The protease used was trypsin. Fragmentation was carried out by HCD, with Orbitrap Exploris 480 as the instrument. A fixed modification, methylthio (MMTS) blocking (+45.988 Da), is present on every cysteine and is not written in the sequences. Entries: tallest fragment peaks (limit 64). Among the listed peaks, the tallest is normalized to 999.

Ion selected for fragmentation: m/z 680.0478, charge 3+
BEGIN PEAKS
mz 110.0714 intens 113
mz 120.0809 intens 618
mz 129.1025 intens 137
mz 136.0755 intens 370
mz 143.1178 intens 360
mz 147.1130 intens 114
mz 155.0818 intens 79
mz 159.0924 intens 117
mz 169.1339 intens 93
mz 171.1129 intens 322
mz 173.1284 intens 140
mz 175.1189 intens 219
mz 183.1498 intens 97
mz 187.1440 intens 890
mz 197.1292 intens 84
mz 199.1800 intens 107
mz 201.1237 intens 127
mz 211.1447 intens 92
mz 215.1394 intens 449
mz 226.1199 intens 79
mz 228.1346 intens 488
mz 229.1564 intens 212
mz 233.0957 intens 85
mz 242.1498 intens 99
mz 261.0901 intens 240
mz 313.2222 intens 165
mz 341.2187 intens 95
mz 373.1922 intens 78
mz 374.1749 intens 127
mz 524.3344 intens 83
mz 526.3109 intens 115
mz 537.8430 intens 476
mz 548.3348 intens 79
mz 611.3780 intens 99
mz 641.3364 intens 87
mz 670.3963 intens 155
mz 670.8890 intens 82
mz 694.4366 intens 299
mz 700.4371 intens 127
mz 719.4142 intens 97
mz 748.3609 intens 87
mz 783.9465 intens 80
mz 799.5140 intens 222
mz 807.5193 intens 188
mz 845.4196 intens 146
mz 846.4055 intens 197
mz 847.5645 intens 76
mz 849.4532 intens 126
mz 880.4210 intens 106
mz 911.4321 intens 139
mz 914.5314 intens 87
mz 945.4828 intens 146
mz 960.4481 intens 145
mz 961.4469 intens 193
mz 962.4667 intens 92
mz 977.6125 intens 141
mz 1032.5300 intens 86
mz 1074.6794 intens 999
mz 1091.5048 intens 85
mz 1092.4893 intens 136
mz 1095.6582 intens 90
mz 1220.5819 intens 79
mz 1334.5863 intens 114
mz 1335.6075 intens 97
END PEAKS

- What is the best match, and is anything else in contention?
  VAGLMEDTFPGLLGLHVLR 99%

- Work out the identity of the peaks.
  y1 175.1189, y4 524.3344, y6 694.4366, y7 807.5193, y10 1074.6794, y10^2 537.8430, y11^2 611.3780, y13^2 719.4142, y15^2 849.4532, b2 171.1129, b3 228.1346, b4 341.2187, a2 143.1178, a4 313.2222, int. PG 155.0818, int. ME-CO 233.0957, int. AGL 242.1498, int. ME 261.0901, int. AGLM 373.1922, int. LME 374.1749, imm. H 110.0714, imm. F 120.0809

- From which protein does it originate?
  Insulin-like growth factor-binding protein complex acid labile subunit (Igfals, P35859), residues 278 to 296.